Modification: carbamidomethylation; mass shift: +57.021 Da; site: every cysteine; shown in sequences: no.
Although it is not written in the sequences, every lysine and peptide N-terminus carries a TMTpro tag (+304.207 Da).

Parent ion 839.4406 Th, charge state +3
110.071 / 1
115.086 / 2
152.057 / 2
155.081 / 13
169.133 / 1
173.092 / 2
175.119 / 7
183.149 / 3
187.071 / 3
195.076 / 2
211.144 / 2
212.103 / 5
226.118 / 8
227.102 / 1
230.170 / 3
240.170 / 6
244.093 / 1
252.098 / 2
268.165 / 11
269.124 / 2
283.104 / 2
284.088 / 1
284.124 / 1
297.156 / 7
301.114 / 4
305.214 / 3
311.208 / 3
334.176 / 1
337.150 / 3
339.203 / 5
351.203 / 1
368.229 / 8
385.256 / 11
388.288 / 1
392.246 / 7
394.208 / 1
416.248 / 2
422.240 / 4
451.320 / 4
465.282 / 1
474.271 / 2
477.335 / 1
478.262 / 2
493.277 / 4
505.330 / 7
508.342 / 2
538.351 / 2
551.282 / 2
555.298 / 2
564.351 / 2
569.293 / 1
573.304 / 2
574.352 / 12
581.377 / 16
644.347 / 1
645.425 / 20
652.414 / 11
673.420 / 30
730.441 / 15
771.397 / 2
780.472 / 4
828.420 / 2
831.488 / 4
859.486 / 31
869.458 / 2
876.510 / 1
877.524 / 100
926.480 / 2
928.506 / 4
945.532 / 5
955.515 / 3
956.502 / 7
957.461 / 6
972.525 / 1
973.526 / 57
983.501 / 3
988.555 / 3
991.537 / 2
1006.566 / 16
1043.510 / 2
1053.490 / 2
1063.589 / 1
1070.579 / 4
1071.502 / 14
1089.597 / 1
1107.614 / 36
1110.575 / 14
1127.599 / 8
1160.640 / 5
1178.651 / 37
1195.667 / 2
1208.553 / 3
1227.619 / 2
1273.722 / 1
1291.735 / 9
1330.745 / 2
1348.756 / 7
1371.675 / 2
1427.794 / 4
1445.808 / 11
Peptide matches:
1. SIS[+79.9663]VGENPGLATEPQAPVPIR (99%)
Modified residues: phosphorylation on S3; Chemical formula: C101[13C]7H180N27[15N]2O37P; Mass error: -0.3 ppm; Matched intensity: 81%; Bond coverage: 17 of 20; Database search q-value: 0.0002; Protein match: Mitogen-activated protein kinase-binding protein 1 (Mapkbp1, Q6NS57); Residues: 1250-1270; Taxon: Mus musculus; Precursor neutral mass: 2515.300 Da
Annotated peaks: [(155.081, "PG internal"), (173.092, "AT internal"), (175.119, "y1+"), (183.149, "PI-CO internal"), (187.071, "GE internal"), (211.144, "PI internal"), (212.103, "NP internal"), (226.118, "PQ internal"), (227.102, "EP internal"), (244.093, "EN internal"), (268.165, "PGL internal"), (269.124, "NPG internal"), (283.104, "GEN-H2O internal"), (297.156, "PQA internal"), (301.114, "GEN internal"), (305.214, "whole tag"), (339.203, "PGLA internal"), (368.229, "y3-NH3+"), (385.256, "y3+"), (392.246, "b1+"), (394.208, "PQAP internal"), (477.335, "a2+"), (493.277, "PQAPV internal"), (505.330, "b2+"), (564.351, "y5-NH3+"), (569.293, "PGLATE internal"), (574.352, "b3-H3PO4+"), (581.377, "y5+"), (652.414, "y6+"), (673.420, "b4-H3PO4+"), (730.441, "b5-H3PO4+"), (771.397, "b4+"), (780.472, "y7+"), (828.420, "b5+"), (859.486, "b6-H3PO4+"), (877.524, "y8+"), (957.461, "b6+"), (973.526, "b7-H3PO4+"), (988.555, "y9-H2O+"), (1006.566, "y9+"), (1043.510, "a7+"), (1053.490, "b7-H2O+"), (1070.579, "b8-H3PO4+"), (1071.502, "b7+"), (1089.597, "y10-H2O+"), (1107.614, "y10+"), (1127.599, "b9-H3PO4+"), (1160.640, "y11-H2O+"), (1178.651, "y11+"), (1208.553, "b9-NH3+"), (1273.722, "y12-H2O+"), (1291.735, "y12+"), (1330.745, "y13-H2O+"), (1348.756, "y13+"), (1427.794, "y14-H2O+"), (1445.808, "y14+")]

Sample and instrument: The sample comes from Mus musculus. Experimental condition: material: chondrocytes; extract: phosphopeptide enriched (Fe-NTA); fraction: 03. Proteins were proteolysed with trypsin. The spectra were recorded on Orbitrap Fusion Lumos.